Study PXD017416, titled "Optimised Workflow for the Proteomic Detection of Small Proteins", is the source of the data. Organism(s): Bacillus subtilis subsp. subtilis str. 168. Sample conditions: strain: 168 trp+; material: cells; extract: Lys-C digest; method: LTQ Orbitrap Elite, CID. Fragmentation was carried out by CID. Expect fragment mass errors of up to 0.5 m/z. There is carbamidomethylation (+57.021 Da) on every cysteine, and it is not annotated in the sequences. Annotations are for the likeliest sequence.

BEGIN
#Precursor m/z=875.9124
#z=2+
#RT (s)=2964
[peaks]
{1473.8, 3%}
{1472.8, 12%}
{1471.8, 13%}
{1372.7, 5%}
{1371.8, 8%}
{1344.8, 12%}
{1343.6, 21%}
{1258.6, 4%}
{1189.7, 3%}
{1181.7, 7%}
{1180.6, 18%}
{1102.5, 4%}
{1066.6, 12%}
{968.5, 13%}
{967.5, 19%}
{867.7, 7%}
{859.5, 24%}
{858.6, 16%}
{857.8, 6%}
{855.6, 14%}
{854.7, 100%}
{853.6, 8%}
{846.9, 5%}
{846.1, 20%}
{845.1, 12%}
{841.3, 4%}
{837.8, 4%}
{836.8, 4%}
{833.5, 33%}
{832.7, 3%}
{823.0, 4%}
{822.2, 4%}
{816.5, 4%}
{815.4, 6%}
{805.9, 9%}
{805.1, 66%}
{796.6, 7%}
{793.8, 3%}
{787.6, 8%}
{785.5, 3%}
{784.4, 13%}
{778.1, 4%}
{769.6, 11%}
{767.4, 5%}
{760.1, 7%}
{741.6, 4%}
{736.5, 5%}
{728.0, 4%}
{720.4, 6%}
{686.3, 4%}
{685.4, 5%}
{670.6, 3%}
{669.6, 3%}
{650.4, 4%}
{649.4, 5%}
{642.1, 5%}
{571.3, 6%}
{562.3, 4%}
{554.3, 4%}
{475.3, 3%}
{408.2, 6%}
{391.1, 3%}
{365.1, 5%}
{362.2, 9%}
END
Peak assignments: 362.2 [y3], 391.1 [b3-NH3], 408.2 [b3], 475.3 [y4], 554.3 [b4-NH3], 562.3 [y5], 571.3 [b4], 649.4 [y6], 685.4 [b5], 720.4 [y7], 736.5 [y13++], 767.4 [b6-NH3], 784.4 [b6], 785.5 [b6 13C], 805.1 [y14++], 967.5 [y9], 968.5 [y9 13C], 1066.6 [y10], 1102.5 [b9], 1180.6 [y11], 1181.7 [y11 13C], 1189.7 [b10], 1258.6 [b11-H2O], 1343.6 [y12], 1344.8 [y12 13C], 1371.8 [b12-H2O], 1471.8 [y13], 1472.8 [y13 13C]
Likeliest peptide: (carb)-VHQYNVSCASSISQK - 85%
PTMs: carbamylation on the N-terminus | Molecular formula: C72H115N23O26S | Calculated mass: 1749.8104 Da | Error: -0.1 ppm | Matched intensity: 44% | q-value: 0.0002 | Protein: Probable N-acetyl-LL-diaminopimelate aminotransferase (dapX, P16524) | Location: 256-270